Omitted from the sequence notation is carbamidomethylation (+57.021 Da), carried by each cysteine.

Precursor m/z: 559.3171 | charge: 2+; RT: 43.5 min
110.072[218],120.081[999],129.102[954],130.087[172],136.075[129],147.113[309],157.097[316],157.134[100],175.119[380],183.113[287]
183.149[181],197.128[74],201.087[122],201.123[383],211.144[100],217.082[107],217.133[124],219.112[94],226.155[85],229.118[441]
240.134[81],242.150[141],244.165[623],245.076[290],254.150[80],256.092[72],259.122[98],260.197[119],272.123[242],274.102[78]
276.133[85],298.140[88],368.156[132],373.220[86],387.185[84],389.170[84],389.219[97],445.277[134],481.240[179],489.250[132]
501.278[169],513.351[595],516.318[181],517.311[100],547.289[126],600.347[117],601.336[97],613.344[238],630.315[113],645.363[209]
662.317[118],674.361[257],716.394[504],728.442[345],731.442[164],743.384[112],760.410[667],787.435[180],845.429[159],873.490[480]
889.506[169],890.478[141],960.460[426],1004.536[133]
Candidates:
- IDSALQFVPK: 99%
PTMs: none
Mass error: +1.6 ppm
Matched intensity: 35%
Backbone bonds with an ion: 5 of 9
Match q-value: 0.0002
Species: Apis mellifera
Observed mass: 1116.620 Da
Marked peaks: 120.081 [F immonium], 129.102 [y1-H2O], 244.165 [y2], 229.118 [b2], 201.123 [a2], 147.113 [y1], 130.087 [y1-NH3], 889.506 [y8], 731.442 [y6], 1004.536 [y9], 389.219 [internal-LQF], 601.336 [y5-NH3], 298.140 [b3-H2O], 226.155 [y2-H2O], 387.185 [b4], 274.102 [internal-DSA], 256.092 [internal-DSA-H2O]

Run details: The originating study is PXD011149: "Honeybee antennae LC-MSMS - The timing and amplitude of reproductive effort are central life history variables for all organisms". Sample species: Apis mellifera. The digest was prepared with trypsin. Tandem mass spectra were obtained on Q Exactive.